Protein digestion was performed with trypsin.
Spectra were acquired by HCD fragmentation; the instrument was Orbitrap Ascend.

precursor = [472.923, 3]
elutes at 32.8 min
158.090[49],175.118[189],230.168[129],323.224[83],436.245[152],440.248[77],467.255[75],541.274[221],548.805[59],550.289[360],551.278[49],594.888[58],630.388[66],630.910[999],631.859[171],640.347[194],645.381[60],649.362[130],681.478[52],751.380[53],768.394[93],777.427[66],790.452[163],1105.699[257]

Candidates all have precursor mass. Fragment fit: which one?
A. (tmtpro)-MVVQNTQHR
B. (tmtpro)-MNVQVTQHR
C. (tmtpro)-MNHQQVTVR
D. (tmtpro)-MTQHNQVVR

Choose B, (tmtpro)-MNVQVTQHR. b and y ion matches: 2 for A, 6 for B, 2 for C and 1 for D.

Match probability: 0.99
Ion assignments: b2 = 550.29, y4 = 541.27, y5 = 640.35, y1 = 175.12, b1 = 436.25, b3 = 649.36, y6 = 768.39, parent-NH3³⁺ = 467.26, b4 = 777.43, y6-NH3 = 751.38, y1-NH3 = 158.09